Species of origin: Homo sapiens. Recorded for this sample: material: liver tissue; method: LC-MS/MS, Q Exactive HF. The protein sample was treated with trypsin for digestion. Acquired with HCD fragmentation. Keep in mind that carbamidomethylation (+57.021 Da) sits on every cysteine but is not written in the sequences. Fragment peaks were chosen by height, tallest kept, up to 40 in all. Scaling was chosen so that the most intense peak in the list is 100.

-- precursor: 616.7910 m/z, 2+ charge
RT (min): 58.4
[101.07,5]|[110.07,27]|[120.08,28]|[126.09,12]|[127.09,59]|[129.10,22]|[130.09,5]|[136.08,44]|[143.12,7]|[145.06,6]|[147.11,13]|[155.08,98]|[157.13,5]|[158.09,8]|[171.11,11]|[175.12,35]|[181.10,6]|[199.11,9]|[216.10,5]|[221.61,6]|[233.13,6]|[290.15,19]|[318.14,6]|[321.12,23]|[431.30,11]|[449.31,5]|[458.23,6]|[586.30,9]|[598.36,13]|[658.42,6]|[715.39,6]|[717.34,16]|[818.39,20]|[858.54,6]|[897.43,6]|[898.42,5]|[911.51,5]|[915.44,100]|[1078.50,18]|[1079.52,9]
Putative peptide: GPYPTMYTFR (very strong)
Mods: none; Formula: C58H81N13O15S; Precursor mass error: -1.7 ppm; Bonds covered: 6 of 9; Protein: Methylmalonyl-CoA mutase, mitochondrial (MMUT, P22033); Residues whose order the peaks leave open: G1-P2, Y7-F9
Assigned peaks:
175.12 → y1
586.30 → y4
717.34 → y5
818.39 → y6
915.44 → y7
458.23 → y7++
1078.50 → y8
155.08 → b2
318.14 → b3
158.09 → y1-NH3
897.43 → y7-H2O
898.42 → y7-NH3
127.09 → a2
290.15 → a3
171.11 → int. PT-CO
181.10 → int. PT-H2O
199.11 → int. PT
120.08 → imm(F)
136.08 → imm(Y)